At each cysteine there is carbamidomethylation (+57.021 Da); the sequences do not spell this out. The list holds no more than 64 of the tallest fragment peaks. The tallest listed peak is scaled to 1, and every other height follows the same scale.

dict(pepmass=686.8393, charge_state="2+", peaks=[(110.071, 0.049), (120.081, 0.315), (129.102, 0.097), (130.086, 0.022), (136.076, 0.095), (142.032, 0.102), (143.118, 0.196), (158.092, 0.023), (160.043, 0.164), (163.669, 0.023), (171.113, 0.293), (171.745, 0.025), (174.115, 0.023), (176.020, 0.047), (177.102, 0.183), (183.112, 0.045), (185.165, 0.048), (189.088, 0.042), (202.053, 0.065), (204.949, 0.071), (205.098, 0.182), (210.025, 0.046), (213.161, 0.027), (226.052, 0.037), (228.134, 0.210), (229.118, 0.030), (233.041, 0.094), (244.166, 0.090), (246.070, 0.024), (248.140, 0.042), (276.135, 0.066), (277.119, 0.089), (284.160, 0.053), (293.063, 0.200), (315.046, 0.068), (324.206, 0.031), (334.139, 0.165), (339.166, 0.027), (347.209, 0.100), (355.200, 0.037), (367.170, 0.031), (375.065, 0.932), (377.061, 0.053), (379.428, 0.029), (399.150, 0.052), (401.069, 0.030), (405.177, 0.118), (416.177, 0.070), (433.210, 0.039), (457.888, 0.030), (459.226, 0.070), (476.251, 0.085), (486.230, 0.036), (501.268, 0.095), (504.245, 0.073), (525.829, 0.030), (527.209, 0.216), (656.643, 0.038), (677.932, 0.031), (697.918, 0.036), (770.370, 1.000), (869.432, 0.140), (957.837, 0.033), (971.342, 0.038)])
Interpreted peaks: 244.166 -> y2 +PK, 501.268 -> y4 +EQ, 770.370 -> y7 +PGD, 869.432 -> y8 +V, 171.113 -> b2 +VA, 228.134 -> b3 +G, 504.245 -> b5 +FE, 129.102 -> y1-18, 130.086 -> y1-17, 355.200 -> y3-17, 486.230 -> b5-18, 143.118 -> a2, 476.251 -> a5, 276.135 -> internal AGF, 334.139 -> internal GFE, 399.150 -> internal PGDE, 405.177 -> internal AGFE, 433.210 -> internal GFEV, 527.209 -> internal PGDEQ, 120.081 -> imm(F)
Potential peptides:
#1 VAGFEVPGDEQPK (99%)
Chemical formula: C61H93N15O21 | Calculated mass: 1371.6670 Da | Explained intensity: 49% | Cleavages seen: 6 of 12 | Protein's organism: Synechococcus elongatus | Neutral mass: 1371.664 Da | Residues the ladder does not order: V1-A2, F4-E5, P7-D9, E10-Q11, P12-K13

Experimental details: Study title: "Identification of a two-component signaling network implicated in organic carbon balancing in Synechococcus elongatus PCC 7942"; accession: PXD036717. Sampled organism(s): Synechococcus elongatus PCC 7942 = FACHB-805. The study looks for two-component signaling proteins in Synechococcus elongatus PCC 7942 that may sense sugar or energy status, using a strain engineered to export sucrose (CscB-SPS). Proximity labeling with APEX2 fused to RpaA, CikB, ManS or NblS mapped the protein interactors of each factor against the parent strain without the fusion. The runs here are combined search outputs for each bait-versus-control comparison. The sample: strain: PCC 7942; material: cells; genotype: sucrose export strain (CscB-SPS); extract: streptavidin-enriched biotinylated proteins; comparison: NblS-APEX2 bait versus parent strain without fusion. Enzymatic digestion was performed using trypsin. Analysis was carried out on Q Exactive. Multiply charged fragments may be listed at their singly charged m/z, since the data were charge-deconvoluted.